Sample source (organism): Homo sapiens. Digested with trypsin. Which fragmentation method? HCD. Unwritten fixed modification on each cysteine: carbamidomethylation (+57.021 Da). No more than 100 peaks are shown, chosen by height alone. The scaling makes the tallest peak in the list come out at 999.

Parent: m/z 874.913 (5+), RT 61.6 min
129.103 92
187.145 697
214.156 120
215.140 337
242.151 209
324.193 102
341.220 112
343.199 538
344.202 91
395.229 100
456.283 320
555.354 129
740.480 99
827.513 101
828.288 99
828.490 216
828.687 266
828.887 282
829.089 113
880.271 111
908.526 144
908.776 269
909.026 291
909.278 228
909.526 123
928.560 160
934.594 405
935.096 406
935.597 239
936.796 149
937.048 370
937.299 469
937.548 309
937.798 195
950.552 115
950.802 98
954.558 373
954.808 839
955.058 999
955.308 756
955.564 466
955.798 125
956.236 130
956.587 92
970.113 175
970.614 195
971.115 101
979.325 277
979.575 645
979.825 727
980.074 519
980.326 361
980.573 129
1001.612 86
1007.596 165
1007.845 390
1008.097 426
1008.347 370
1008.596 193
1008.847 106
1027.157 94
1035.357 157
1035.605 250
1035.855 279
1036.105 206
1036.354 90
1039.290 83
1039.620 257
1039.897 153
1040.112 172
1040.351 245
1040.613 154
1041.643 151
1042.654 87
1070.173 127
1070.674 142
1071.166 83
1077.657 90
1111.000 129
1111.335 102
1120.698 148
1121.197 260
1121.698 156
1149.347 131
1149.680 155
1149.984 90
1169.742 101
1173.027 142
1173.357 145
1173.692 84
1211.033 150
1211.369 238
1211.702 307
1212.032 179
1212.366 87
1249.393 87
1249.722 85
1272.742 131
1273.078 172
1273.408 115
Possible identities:
1) TLQLVALDADTIN[Deamidated]HPAQLSKTSLAPIIVYIKITSPKVLQR, 45%
2) TLQLVALDADTINHPAQ[Deamidated]LSKTSLAPIIVYIKITSPKVLQR, 30%
3) TLQLVALDADTINHPAQLSKTSLAPIIVYIKITSPKVLQR selected as M+1, 20%
Source protein: Voltage-dependent L-type calcium channel subunit beta-1 (CACNB1, Q02641)
Protein's organism: Homo sapiens
Assignments (best match): 740.480 is y6; 827.513 is y7; 928.560 is y8; 1041.643 is y9; 1169.742 is y10; 934.594 is y16^2; 970.113 is y17^2; 1070.173 is y19^2; 1120.698 is y20^2; 1039.620 is y28^3; 1173.027 is y32^3; 215.140 is b2; 343.199 is b3; 456.283 is b4; 555.354 is b5; 1211.033 is b34^3; 908.526 is b9-NH3; 187.145 is a2; 341.220 is QLV internal; 344.202 is b3+i; 935.096 is y16^2+i; 935.597 is y16^2+2i; 970.614 is y17^2+i; 971.115 is y17^2+2i; 1042.654 is y9+i; 1070.674 is y19^2+i; 1121.197 is y20^2+i; 1121.698 is y20^2+2i; 1173.357 is y32^3+i; 1173.692 is y32^3+2i; 1211.369 is b34^3+i; 1211.702 is b34^3+2i; 1212.032 is b34^3+3i